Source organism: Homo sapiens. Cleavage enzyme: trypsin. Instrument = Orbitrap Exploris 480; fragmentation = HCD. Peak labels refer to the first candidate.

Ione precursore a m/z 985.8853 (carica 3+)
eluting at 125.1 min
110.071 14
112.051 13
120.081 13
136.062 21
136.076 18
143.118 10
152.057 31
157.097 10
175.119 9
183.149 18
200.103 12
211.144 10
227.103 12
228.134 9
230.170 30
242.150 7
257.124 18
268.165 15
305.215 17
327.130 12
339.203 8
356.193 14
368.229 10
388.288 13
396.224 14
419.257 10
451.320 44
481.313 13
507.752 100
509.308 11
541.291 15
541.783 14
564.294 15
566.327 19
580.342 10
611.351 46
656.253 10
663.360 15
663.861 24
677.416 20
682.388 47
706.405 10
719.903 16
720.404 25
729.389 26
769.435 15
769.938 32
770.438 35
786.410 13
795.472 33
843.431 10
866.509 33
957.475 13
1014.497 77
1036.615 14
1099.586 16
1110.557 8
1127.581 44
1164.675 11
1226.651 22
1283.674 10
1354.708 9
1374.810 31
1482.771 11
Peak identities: imm. F at 120.081, imm. Y at 136.076, internal VG at 157.097, internal PL-28 at 183.149, internal AQ at 200.103, internal PL at 211.144, internal QV at 228.134, internal LGA at 242.150, internal GAQ at 257.124, internal PLG at 268.165, cleaved tag at 305.215, internal PLGA at 339.203, internal VGAQ at 356.193, internal AQVP at 396.224, b1 at 419.257, y1 at 451.320, internal PLGAGI at 509.308, b2 at 566.327, y2 at 611.351, y3 at 682.388, b3 at 729.389, b4 at 786.410, y4 at 795.472, b5 at 843.431, y5 at 866.509, b6 at 957.475, b7 at 1014.497, y7 at 1036.615, a8 at 1099.586, b8-17 at 1110.557, b8 at 1127.581, y9 at 1164.675, b9 at 1226.651, b10 at 1283.674, b11 at 1354.708, y11 at 1374.810, b12 at 1482.771
Peptide call: (tmtpro)-NFYGGNGIVGAQVPLGAGIALAC(cam)K(tmtpro)
ID confidence: confident
Close rivals: none
PTMs: a TMTpro tag on the N-terminus, carbamidomethylation on C23 and a TMTpro tag on K24
Theoretical neutral mass: 2954.6297 Da
Precursor mass error: +1.5 ppm
Matched intensity: 58%
Order taken from the database: P14-L15, G16-A17, G18-I19